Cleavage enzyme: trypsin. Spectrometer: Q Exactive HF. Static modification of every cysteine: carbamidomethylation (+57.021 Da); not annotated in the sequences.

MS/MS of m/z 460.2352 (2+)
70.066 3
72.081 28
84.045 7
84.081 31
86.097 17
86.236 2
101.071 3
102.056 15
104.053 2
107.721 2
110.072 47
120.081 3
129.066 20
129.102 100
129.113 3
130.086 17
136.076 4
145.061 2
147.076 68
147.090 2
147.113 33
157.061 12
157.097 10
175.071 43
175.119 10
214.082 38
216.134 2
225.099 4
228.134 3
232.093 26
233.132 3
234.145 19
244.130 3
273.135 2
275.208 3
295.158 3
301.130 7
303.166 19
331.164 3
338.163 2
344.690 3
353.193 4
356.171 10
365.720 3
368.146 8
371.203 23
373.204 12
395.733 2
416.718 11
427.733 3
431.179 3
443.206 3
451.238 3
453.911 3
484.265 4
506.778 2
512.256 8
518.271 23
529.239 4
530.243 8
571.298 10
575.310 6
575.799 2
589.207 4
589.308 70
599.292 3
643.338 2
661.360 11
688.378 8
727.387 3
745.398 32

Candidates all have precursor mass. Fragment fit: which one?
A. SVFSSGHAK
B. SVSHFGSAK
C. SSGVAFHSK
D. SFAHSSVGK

C, i.e. SSGVAFHSK. Matched b and y ions per candidate: 2 for A, 2 for B, 14 for C and 4 for D.

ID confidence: confident, 99%
Ions assigned: [(72.08, "V immonium"), (84.08, "K-NH3 immonium"), (110.07, "H immonium"), (120.08, "F immonium"), (129.10, "y1-H2O"), (130.09, "y1-NH3"), (145.06, "int SG"), (147.08, "a2"), (147.11, "y1"), (157.06, "b2-H2O"), (157.10, "int GV"), (175.07, "b2"), (214.08, "b3-H2O"), (216.13, "y2-H2O"), (225.10, "int HS"), (228.13, "int GVA"), (232.09, "b3"), (234.15, "y2"), (244.13, "int SGV"), (295.16, "y5++"), (303.17, "a4"), (331.16, "b4"), (344.69, "y6++"), (353.19, "y3-H2O"), (356.17, "int AFH"), (371.20, "y3"), (373.20, "y7++"), (416.72, "y8++"), (443.21, "int AFHS"), (518.27, "y4"), (571.30, "y5-H2O"), (589.31, "y5"), (688.38, "y6"), (727.39, "y7-H2O"), (745.40, "y7")]